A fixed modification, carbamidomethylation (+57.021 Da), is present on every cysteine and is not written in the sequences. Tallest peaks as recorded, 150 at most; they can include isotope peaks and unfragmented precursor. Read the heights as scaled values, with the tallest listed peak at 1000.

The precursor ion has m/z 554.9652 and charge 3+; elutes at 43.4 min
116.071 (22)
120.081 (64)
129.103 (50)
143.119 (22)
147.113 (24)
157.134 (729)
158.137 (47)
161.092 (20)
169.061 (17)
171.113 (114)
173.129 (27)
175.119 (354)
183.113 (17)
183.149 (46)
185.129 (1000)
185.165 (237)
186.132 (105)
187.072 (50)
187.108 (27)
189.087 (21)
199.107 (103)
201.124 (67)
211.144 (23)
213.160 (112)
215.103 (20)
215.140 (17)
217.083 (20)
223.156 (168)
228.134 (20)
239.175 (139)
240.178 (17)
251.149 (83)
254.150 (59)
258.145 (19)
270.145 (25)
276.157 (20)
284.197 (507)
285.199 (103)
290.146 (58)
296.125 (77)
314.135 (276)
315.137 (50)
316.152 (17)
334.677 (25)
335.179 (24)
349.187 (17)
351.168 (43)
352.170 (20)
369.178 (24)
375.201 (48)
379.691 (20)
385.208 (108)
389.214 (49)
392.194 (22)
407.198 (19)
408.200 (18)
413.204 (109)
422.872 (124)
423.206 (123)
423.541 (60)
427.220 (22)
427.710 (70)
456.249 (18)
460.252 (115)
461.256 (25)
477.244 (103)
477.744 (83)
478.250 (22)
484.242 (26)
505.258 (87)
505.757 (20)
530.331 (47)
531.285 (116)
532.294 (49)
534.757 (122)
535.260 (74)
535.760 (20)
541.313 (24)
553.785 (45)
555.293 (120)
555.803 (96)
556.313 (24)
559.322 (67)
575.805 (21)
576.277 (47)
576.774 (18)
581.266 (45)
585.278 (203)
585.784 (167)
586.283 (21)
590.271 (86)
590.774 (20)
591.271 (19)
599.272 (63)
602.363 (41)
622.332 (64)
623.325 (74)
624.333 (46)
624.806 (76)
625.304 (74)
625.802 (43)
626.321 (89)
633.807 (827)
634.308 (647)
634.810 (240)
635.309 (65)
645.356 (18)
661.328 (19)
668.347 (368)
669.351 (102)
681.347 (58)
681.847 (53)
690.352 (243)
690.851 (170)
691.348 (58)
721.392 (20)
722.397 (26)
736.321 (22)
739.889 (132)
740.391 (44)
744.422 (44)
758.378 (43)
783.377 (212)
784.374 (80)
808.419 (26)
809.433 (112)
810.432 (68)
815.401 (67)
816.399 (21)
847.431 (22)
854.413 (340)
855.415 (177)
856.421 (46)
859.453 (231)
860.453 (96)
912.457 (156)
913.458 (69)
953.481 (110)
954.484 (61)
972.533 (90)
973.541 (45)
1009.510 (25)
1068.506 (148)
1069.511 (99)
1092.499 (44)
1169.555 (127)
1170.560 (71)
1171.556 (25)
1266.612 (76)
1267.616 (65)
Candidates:
1. ALVLPTDVADHAAVDR (high)
Modified residues: none | Error: +0.1 ppm | Cleavages seen: 14 of 15 | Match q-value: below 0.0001 | Protein match: Short-chain dehydrogenase/reductase (FRAAL3477, Q0RK39) | Neutral mass: 1661.874 Da
Fragment matches: 185.129 is b2 | 633.807 is y12++ | 157.134 is a2 | 634.308 is y12++ isotope | 284.197 is b3 | 668.347 is y6 | 175.119 is y1 | 854.413 is y8 | 314.135 is int(PTD) | 690.352 is y13++ | 634.810 is y12++ 2nd isotope | 185.165 is int(LV-CO) | 783.377 is y7 | 585.278 is y11++ | 855.415 is y8 isotope | 690.851 is y13++ isotope | 585.784 is y11++ isotope | 1068.506 is y10 | 739.889 is y14++ | 1169.555 is y11 | 534.757 is y10++ | 531.285 is y5 | 460.252 is y4 | 171.113 is int(VA) | 213.160 is int(LV) | 953.481 is y9 | 413.204 is int(PTDV) | 186.132 is b2 isotope | 477.244 is y9++ | 199.107 is int(PT) | 285.199 is b3 isotope | 669.351 is y6 isotope | 1069.511 is y10 isotope | 477.744 is y9++ isotope | 784.374 is y7 isotope | 296.125 is int(PTD-H2O) | 624.806 is y12-H2O++ | 1266.612 is y12 | 625.304 is y12-H2O++ isotope | 535.260 is y10++ isotope | 1170.560 is y11 isotope | 427.710 is y8++ | 635.309 is y12++ 3rd isotope | 1267.616 is y12 isotope | 599.272 is int(PTDVAD) | 954.484 is y9 isotope | 691.348 is y13++ 2nd isotope | 681.347 is y13-H2O++ | 290.146 is y2 | 681.847 is y13-H2O++ isotope | 187.072 is int(AD) | 315.137 is int(PTD) isotope | 532.294 is y5 isotope | 389.214 is y3 | 158.137 is a2 isotope | 576.277 is y11-H2O++ | 856.421 is y8 2nd isotope | 183.149 is int(LP-CO) | 740.391 is y14++ isotope | 625.802 is y12-H2O++ 2nd isotope | 187.108 is int(DV-CO) | 484.242 is int(PTDVA) | 334.677 is y6++ | 1171.556 is y11 2nd isotope | 461.256 is y4 isotope | 211.144 is int(LP) | 427.220 is int(LPTD) | 478.250 is y9++ 2nd isotope | 143.119 is int(VA-CO) | 392.194 is y7++ | 189.087 is int(TD-CO) | 586.283 is y11++ 2nd isotope | 535.760 is y10++ 2nd isotope | 217.083 is int(TD) | 215.103 is int(DV) | 576.774 is y11-H2O++ isotope | 316.152 is int(TDV)
Likely also present: QALFVPPPGPGTEQAR [z=3] - 559.322 is b5 | 661.328 is y6 | 758.378 is y7 | 815.401 is y8 | 912.457 is y9 | 1009.510 is y10

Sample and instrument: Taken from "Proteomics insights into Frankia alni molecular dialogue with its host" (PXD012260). Origin (species): Frankia alni ACN14a. Conditions of this sample: strain: ACN14a. The digestion used trypsin. Acquisition instrument: Q Exactive.